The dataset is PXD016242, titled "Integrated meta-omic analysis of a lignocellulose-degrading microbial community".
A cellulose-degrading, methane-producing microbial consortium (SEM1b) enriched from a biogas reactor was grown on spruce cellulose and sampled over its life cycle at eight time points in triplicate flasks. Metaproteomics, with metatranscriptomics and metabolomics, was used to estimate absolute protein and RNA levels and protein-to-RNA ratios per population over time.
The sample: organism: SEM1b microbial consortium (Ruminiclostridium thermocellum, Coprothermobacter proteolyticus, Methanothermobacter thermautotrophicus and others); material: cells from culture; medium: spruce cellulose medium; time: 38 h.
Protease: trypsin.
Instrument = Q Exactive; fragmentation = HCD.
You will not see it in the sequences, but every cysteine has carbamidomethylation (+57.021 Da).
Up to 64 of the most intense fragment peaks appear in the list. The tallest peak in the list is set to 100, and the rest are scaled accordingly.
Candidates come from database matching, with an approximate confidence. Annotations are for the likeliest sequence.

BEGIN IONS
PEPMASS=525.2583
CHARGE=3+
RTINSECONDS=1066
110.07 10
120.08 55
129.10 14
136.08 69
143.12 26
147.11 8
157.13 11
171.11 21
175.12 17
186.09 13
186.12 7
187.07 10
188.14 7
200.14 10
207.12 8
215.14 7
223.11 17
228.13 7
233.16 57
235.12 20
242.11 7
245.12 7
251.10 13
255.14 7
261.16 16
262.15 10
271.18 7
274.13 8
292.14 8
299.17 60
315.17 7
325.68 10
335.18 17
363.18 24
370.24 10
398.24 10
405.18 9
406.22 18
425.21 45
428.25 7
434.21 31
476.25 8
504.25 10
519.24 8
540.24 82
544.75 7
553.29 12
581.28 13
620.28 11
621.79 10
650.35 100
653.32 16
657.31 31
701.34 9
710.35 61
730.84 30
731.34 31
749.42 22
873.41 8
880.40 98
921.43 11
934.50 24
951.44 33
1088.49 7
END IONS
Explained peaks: y1 = 175.12 | y4 = 519.24 | y5 = 620.28 | y7 = 880.40 | y8 = 951.44 | y9 = 1088.49 | y9²⁺ = 544.75 | y11²⁺ = 621.79 | y12²⁺ = 657.31 | y13²⁺ = 730.84 | b2 = 261.16 | y2-NH3 = 255.14 | a2 = 233.16 | int. GPH = 292.14 | int. AGPH = 363.18 | immonium H = 110.07 | immonium F = 120.08 | immonium Y = 136.08 | y13²⁺+i = 731.34
Rank 1: IFAGPHAPYTCSPR - 99%
Modified residues: only the fixed ones; Molecular formula: C71H104N20O19S; Theoretical neutral mass: 1572.7507 Da; Intensity explained: 39%; Cleavages seen: 9 of 13; Source protein: 5-methylthioadenosine/S-adenosylhomocysteine deaminase (mtaD, F4LQQ2); Position in protein: 176-189